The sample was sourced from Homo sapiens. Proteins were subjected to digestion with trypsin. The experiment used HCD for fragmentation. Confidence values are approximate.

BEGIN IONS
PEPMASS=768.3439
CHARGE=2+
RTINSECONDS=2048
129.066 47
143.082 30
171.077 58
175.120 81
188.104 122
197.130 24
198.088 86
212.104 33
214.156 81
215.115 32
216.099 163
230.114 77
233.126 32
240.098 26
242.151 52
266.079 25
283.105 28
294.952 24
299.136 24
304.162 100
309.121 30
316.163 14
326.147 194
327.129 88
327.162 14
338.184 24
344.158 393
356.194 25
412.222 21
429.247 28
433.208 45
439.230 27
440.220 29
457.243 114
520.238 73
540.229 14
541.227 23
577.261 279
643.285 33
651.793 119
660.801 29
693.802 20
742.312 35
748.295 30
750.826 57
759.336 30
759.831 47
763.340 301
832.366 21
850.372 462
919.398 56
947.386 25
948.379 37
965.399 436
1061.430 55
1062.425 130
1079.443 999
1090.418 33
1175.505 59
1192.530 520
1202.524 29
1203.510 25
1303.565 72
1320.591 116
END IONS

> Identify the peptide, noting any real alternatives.
NTQINN(+0.98)SWGSEER
Assignment confidence: 99%

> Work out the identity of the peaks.
175.120 y1; 188.104 a2; 198.088 b2-H2O; 212.104 int(TQ-H2O); 214.156 int(QI-CO); 216.099 b2; 230.114 int(TQ); 242.151 int(QI); 304.162 y2; 316.163 a3; 326.147 b3-H2O; 327.129 b3-NH3; 344.158 b3; 356.194 int(QIN); 429.247 a4; 433.208 y3; 439.230 b4-H2O; 440.220 b4-NH3; 457.243 b4; 520.238 y4; 540.229 y9 2+; 577.261 y5; 651.793 y11-H2O 2+; 660.801 y11 2+; 759.336 p-H2O 2+; 759.831 p-NH3 2+; 763.340 y6; 832.366 y7-H2O; 850.372 y7; 947.386 y8-H2O; 948.379 y8-NH3; 965.399 y8; 1061.430 y9-H2O; 1062.425 y9-NH3; 1079.443 y9; 1175.505 y10-NH3; 1192.530 y10; 1303.565 y11-NH3; 1320.591 y11

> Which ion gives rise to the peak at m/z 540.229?
m/z 540.229: y9 2+, the last 9 residues (NNSWGSEER), charge 2+.